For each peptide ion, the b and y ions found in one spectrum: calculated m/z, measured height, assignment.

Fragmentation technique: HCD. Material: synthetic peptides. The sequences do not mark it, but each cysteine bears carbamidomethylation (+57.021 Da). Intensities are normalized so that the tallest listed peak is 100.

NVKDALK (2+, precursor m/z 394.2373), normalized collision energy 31
(147.113 : 50) "y1" | (214.119 : 12) "b2" | (260.197 : 10) "y2"
(287.682 : 5) "y5 2+" | (331.234 : 25) "y3" | (337.216 : 15) "y6 2+"
(342.214 : 37) "b3" | (446.261 : 37) "y4" | (457.241 : 10) "b4"
(528.278 : 21) "b5" | (574.356 : 100) "y5" | (641.362 : 6) "b6"
(673.424 : 20) "y6"

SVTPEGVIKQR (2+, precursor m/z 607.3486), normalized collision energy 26
(175.119 : 2) "y1" | (187.108 : 19) "b2" | (288.155 : 18) "b3"
(303.178 : 2) "y2" | (350.727 : 1) "y6 2+" | (415.248 : 2) "y7 2+"
(431.272 : 5) "y3" | (463.775 : 100) "y8 2+" | (514.298 : 74) "y9 2+"
(544.357 : 5) "y4" | (643.425 : 1) "y5" | (700.446 : 9) "y6"
(829.489 : 5) "y7" | (926.542 : 57) "y8" | (1027.589 : 12) "y9"

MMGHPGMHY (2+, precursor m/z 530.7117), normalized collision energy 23
(182.081 : 28) "y1" | (263.088 : 13) "b2" | (319.140 : 10) "y2"
(320.110 : 3) "b3" | (371.160 : 7) "y6 2+" | (399.671 : 37) "y7 2+"
(440.175 : 56) "b8 2+" | (457.169 : 45) "b4" | (465.191 : 24) "y8 2+"
(507.202 : 6) "y4" | (604.255 : 100) "y5" | (741.314 : 7) "y6"
(742.283 : 11) "b7" | (798.335 : 55) "y7" | (879.342 : 10) "b8"
(929.376 : 16) "y8"

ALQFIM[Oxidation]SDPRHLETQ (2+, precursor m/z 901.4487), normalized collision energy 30
(147.076 : 6) "y1" | (185.128 : 10) "b2" | (248.124 : 7) "y2"
(313.187 : 41) "b3" | (377.167 : 1) "y3" | (460.255 : 26) "b4"
(573.340 : 8) "b5" | (615.283 : 3) "y10 2+" | (627.310 : 4) "y5"
(656.827 : 4) "b11 2+" | (671.825 : 5) "y11 2+" | (713.369 : 8) "b12 2+"
(745.359 : 9) "y12 2+" | (777.890 : 15) "b13 2+" | (783.411 : 2) "y6"
(809.388 : 11) "y13 2+" | (828.414 : 8) "b14 2+" | (865.930 : 3) "y14 2+"
(880.464 : 100) "y7" | (922.434 : 3) "b8" | (995.490 : 4) "y8"
(1082.522 : 11) "y9" | (1175.588 : 1) "b10" | (1229.558 : 19) "y10"
(1312.647 : 2) "b11" | (1342.642 : 9) "y11" | (1425.731 : 7) "b12"
(1489.710 : 8) "y12" | (1554.773 : 2) "b13"

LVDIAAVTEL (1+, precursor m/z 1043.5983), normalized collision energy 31
(213.160 : 17) "b2" | (261.145 : 4) "y2" | (328.187 : 97) "b3"
(362.192 : 18) "y3" | (441.271 : 24) "b4" | (512.308 : 50) "b5"
(583.345 : 100) "b6" | (682.413 : 16) "b7" | (783.461 : 5) "b8"

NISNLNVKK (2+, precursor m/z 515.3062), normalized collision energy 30
(147.113 : 5) "y1" | (228.134 : 21) "b2" | (275.208 : 7) "y2"
(315.166 : 4) "b3" | (374.276 : 3) "y3" | (401.743 : 3) "y7 2+"
(429.209 : 5) "b4" | (458.285 : 7) "y8 2+" | (488.319 : 4) "y4"
(542.293 : 1) "b5" | (601.403 : 4) "y5" | (715.446 : 9) "y6"
(755.405 : 1) "b7" | (802.478 : 100) "y7" | (915.562 : 2) "y8"

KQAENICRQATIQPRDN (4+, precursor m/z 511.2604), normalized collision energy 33
(133.061 : 7) "y1" | (251.124 : 7) "y4 2+" | (257.161 : 2) "b2"
(328.198 : 2) "b3" | (342.687 : 1) "b6 2+" | (404.189 : 2) "y3"
(434.219 : 4) "b11 3+" | (457.241 : 4) "b4" | (500.753 : 3) "b8 2+"
(501.242 : 100) "y4" | (564.783 : 9) "b9 2+" | (571.283 : 9) "b5"
(572.281 : 3) "y14 3+" | (600.301 : 21) "b10 2+" | (629.300 : 27) "y5"
(637.327 : 6) "b16 3+" | (650.825 : 47) "b11 2+" | (679.833 : 3) "y11 2+"
(684.367 : 4) "b6" | (707.367 : 11) "b12 2+" | (742.384 : 5) "y6"

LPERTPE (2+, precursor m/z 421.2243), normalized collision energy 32
(245.113 : 10) "y2" | (364.682 : 100) "y6 2+" | (502.262 : 12) "y4"
(631.305 : 44) "y5" | (728.357 : 77) "y6"

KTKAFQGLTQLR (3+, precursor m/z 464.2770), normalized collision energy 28
(175.119 : 9) "y1" | (230.150 : 8) "b2" | (259.158 : 10) "y4 2+"
(288.203 : 11) "y2" | (288.679 : 6) "b5 2+" | (352.708 : 4) "b6 2+"
(381.219 : 4) "b7 2+" | (416.262 : 25) "y3" | (437.761 : 4) "b8 2+"
(517.309 : 100) "y4" | (576.350 : 3) "b5" | (581.341 : 10) "y10 2+"
(630.393 : 20) "y5" | (631.864 : 48) "y11 2+" | (687.415 : 85) "y6"
(704.409 : 4) "b6" | (761.430 : 6) "b7" | (815.473 : 8) "y7"
(962.542 : 4) "y8" | (1033.579 : 8) "y9"

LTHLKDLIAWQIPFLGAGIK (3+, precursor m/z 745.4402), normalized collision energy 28
(147.113 : 6) "y1" | (215.139 : 10) "b2" | (260.197 : 1) "y2"
(352.198 : 2) "b3" | (401.745 : 17) "y8 2+" | (445.277 : 4) "y5"
(458.287 : 3) "y9 2+" | (465.282 : 3) "b4" | (467.790 : 2) "b8 2+"
(503.308 : 5) "b9 2+" | (558.361 : 4) "y6" | (596.348 : 9) "b10 2+"
(660.377 : 32) "b11 2+" | (705.429 : 2) "y7" | (708.404 : 4) "b6"
(716.919 : 11) "b12 2+" | (802.482 : 100) "y8" | (821.488 : 4) "b7"
(915.566 : 19) "y9" | (934.572 : 9) "b8" | (1005.609 : 10) "b9"
(1043.625 : 8) "y10" | (1191.688 : 5) "b10" | (1229.704 : 5) "y11"
(1319.747 : 4) "b11" | (1432.831 : 4) "b12"

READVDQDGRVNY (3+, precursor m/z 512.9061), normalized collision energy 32
(182.081 : 24) "y1" | (286.151 : 4) "b2" | (296.124 : 4) "y2"
(343.659 : 3) "b6 2+" | (357.188 : 6) "b3" | (472.215 : 100) "b4"
(551.294 : 2) "y4" | (571.283 : 45) "b5" | (571.763 : 12) "b10 2+"
(608.315 : 30) "y5" | (621.297 : 3) "b11 2+" | (678.319 : 20) "b12 2+"
(686.310 : 35) "b6" | (723.342 : 35) "y6" | (814.369 : 1) "b7"
(851.401 : 9) "y7" | (929.396 : 2) "b8" | (966.428 : 2) "y8"